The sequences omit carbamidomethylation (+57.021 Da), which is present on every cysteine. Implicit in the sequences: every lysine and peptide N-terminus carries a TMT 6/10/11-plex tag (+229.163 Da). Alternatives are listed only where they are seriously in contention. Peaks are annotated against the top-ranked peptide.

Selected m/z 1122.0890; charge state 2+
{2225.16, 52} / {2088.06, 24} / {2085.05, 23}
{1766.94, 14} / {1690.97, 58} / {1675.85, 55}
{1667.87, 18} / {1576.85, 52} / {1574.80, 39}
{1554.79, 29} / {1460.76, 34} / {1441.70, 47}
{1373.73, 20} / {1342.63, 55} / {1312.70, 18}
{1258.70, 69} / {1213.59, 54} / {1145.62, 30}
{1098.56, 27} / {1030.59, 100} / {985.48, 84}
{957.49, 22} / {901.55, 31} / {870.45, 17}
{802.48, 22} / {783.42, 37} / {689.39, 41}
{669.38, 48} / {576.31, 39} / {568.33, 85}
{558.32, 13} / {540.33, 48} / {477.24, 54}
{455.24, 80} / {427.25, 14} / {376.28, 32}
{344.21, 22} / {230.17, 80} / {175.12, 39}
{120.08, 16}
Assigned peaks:
y1 175.12
intact tag 230.17
a3 427.25
b3 455.24
y5 477.24
a4 540.33
b4 568.33
y6 576.31
b5 669.38
y7 689.39
b6 783.42
y8 802.48
b7 870.45
y9 901.55
b8 985.48
y10 1030.59
b9 1098.56
y11 1145.62
b10 1213.59
y12 1258.70
b11 1342.63
y13 1373.73
b12 1441.70
y14 1460.76
b13 1554.79
y15 1574.80
b14 1667.87
y16 1675.85
b15 1766.94
First choice: D(-18.01)AGLTNSDIDEVILVGGSTR
Confidence in the match: 85%
Calculated mass: 2242.1644 Da
Error: -0.4 ppm
Matched intensity: 80%
Cleavages seen: 14 of 19
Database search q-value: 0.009
Precursor neutral mass: 2242.163 Da

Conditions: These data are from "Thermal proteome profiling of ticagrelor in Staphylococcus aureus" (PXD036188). Sampled organism(s): Staphylococcus aureus. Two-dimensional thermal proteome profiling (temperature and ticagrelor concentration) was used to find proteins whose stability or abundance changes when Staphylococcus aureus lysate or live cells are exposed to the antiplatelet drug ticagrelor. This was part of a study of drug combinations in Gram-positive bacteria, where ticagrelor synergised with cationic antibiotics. Recorded for this sample: tmt mix: ticagrelor doses and temperatures (2D thermal proteome profiling). The peptides result from digestion with trypsin. Acquisition instrument: Q Exactive.